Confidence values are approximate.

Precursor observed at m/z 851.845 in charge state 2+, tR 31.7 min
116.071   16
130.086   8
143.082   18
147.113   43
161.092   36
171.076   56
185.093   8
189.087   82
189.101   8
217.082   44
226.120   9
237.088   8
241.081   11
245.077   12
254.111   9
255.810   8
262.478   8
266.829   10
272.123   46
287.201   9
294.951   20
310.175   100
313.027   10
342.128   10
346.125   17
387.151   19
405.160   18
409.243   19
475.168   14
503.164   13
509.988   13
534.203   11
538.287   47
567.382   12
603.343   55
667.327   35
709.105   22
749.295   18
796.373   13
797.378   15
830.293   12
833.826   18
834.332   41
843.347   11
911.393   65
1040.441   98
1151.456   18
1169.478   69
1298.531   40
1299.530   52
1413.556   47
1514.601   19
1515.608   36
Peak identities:
147.113: y1 +K
310.175: y2 +Y
409.243: y3 +V
538.287: y4 +E
667.327: y5 +E
796.373: y6 +E
911.393: y7 +D
1040.441: y8 +E
1169.478: y9 +E
1298.531: y10 +E
1413.556: y11 +D
1514.601: y12 +T
189.087: b2 +ST
405.160: b4 +TD
534.203: b5 +E
130.086: y1-NH3
1151.456: y9-H2O
749.295: y12-NH3^2
171.076: b2-H2O
272.123: b3-H2O
387.151: b4-H2O
161.092: a2
217.082: int(TD)
245.077: int(DE)
346.125: int(TDE)
475.168: int(TDEE)
503.164: int(DEEE)
1299.530: y10 iso1
Candidate: STTDEEEDEEEVYK (prob. 0.99)
Elemental formula: C69H103N15O35; Theoretical neutral mass: 1701.6741 Da; Backbone bonds with an ion: 12 of 13; From protein: E3 ubiquitin-protein ligase UBR4 (UBR4, Q5T4S7); Taxon: Homo sapiens; Measured neutral mass: 1701.675 Da; Order not fixed by the main ion series: S1-T2

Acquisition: Sampled organism(s): Homo sapiens. Ions fragmented via HCD.